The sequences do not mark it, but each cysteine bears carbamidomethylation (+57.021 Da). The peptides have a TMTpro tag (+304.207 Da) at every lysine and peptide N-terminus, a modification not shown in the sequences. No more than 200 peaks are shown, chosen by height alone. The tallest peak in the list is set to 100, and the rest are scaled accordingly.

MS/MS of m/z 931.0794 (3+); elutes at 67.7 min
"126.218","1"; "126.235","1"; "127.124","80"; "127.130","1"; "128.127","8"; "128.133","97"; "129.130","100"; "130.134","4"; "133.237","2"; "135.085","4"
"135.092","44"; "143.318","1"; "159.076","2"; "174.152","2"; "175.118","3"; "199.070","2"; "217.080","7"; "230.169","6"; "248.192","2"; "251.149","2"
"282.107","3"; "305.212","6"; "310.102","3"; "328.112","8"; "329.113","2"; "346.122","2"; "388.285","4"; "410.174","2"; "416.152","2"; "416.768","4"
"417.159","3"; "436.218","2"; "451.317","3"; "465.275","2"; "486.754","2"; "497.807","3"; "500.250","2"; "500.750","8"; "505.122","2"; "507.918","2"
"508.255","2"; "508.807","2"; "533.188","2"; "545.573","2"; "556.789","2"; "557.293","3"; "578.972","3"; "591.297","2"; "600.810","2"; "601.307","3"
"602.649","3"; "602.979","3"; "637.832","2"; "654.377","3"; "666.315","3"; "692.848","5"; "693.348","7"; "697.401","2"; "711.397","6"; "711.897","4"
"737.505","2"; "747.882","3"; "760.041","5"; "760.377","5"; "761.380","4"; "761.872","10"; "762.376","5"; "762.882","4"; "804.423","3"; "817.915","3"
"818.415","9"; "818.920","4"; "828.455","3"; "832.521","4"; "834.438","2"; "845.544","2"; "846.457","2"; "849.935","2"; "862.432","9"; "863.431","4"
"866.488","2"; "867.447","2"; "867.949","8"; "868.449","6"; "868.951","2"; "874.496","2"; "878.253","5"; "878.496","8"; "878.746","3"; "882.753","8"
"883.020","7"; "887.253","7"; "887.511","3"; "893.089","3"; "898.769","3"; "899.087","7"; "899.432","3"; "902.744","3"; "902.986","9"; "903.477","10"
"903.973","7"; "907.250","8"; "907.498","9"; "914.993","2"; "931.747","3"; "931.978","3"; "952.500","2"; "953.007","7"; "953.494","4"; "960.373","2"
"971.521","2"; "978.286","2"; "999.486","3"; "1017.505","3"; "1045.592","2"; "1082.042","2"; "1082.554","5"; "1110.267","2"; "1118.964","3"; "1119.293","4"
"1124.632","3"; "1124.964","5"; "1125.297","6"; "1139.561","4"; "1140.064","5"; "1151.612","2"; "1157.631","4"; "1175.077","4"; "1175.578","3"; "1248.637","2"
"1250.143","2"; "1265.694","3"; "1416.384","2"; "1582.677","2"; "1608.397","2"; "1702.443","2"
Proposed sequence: CGSGPVHISGQHLVAVEEDAES[Phospho]E - almost certain, 99%
Mods: phosphorylation on S22 | Monoisotopic mass: 2790.2492 Da | Mass error: -11.8 ppm | Share of listed intensity explained: 45% | Bonds covered: 8 of 22 | Order taken from the database: C1-G4, P5-V6, S9-Q11, H12-L13, A15-V16, E17-E23
Peak annotations: 127.124 [reporter ion], 127.130 [reporter ion], 128.127 [reporter ion], 128.133 [reporter ion], 129.130 [reporter ion], 130.134 [reporter ion], 217.080 [y2-H3PO4], 305.212 [tag ion], 346.122 [y3-H3PO4], 417.159 [y4-H3PO4], 500.250 [b7++], 556.789 [b8++], 591.297 [b9-H2O++], 666.315 [b4], 692.848 [b11++], 693.348 [b11++ iso1], 817.915 [b13++], 834.438 [a6], 862.432 [b6], 863.431 [b6 iso1], 867.447 [b14++], 952.500 [b16++], 960.373 [y9-H3PO4], 999.486 [b7]

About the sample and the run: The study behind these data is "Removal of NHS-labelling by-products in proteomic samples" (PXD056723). Species listed for the study: Homo sapiens and Bos taurus. Sample conditions: strain: Expi293; material: cell line tryptic peptides; treatment: pooled quench conditions; extract: phosphopeptide enriched (Zr IMAC); pooled channels: Tris, hydroxylamine, methylamine quench. The proteins had been digested by trypsin. Instrument: Orbitrap Ascend; fragmentation: HCD.